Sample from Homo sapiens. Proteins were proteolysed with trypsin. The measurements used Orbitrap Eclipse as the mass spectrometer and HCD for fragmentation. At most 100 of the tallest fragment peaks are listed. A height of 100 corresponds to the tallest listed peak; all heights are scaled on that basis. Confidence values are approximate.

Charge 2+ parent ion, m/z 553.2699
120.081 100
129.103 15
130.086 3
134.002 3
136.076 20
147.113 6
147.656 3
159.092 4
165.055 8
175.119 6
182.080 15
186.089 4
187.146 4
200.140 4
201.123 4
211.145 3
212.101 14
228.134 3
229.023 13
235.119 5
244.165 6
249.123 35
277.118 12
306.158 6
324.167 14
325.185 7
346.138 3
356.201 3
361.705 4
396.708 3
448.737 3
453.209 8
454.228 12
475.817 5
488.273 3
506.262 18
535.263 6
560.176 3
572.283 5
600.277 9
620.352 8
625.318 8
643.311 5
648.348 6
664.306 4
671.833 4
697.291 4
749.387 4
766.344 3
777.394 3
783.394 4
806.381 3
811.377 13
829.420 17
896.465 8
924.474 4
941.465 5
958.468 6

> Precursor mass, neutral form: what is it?
1104.525 Da, found by subtracting 1.00728 from the m/z and multiplying the difference by 2.

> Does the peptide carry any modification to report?
The answer is no.

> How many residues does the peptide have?
It has 9 residues.

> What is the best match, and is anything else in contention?
  FESVHPNIY [confident]

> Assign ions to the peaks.
y1 = 182.080, y4 = 506.262, y5 = 643.311, y7 = 829.420, y8 = 958.468, b2 = 277.118, b5 = 600.277, b7 = 811.377, b8 = 924.474, b3-H2O = 346.138, b8-NH3 2+ = 454.228, a2 = 249.123, a5 = 572.283, a8 = 896.465, int. NI-CO = 200.140, int. PN = 212.101, int. NI = 228.134, int. HP = 235.119, int. SVH-H2O = 306.158, int. SVH = 324.167, int. PNI = 325.185, int. ESVH = 453.209, F immonium = 120.081, Y immonium = 136.076

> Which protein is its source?
Arf-GAP with GTPase, ANK repeat and PH domain-containing protein 1 (AGAP1, Q9UPQ3), residues 20 to 28 (shared; other genes: 1).

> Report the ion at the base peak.
mz=120.081; ion=F immonium; description=the immonium ion of phenylalanine

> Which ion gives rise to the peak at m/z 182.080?
mz=182.080; ion=y1; description=the last residue (Y), charge 1+

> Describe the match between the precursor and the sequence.
The computed m/z is 553.2693; the error is therefore +1.1 ppm.